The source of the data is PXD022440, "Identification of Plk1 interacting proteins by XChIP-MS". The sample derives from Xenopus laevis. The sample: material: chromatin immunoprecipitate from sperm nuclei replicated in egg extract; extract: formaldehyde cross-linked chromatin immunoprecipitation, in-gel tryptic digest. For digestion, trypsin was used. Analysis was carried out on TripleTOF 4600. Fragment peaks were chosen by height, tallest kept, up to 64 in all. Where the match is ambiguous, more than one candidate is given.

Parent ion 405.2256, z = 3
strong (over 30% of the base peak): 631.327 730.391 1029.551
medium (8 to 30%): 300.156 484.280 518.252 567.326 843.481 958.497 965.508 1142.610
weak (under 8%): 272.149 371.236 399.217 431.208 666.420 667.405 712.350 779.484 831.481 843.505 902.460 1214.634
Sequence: ALADLVLSHM[Oxidation]K
Conf.: 99%
Other possibilities: -
PTMs: oxidation on M10
Molecular formula: C53H92N14O16S
Fragment ions: 431.208 y3; 631.327 y5; 730.391 y6; 843.481 y7; 958.497 y8; 1029.551 y9; 1142.610 y10; 484.280 b5; 567.326 y5-CH4SO; 779.484 y7-CH4SO; 399.217 precursor-H2O 3+; 300.156 internal LAD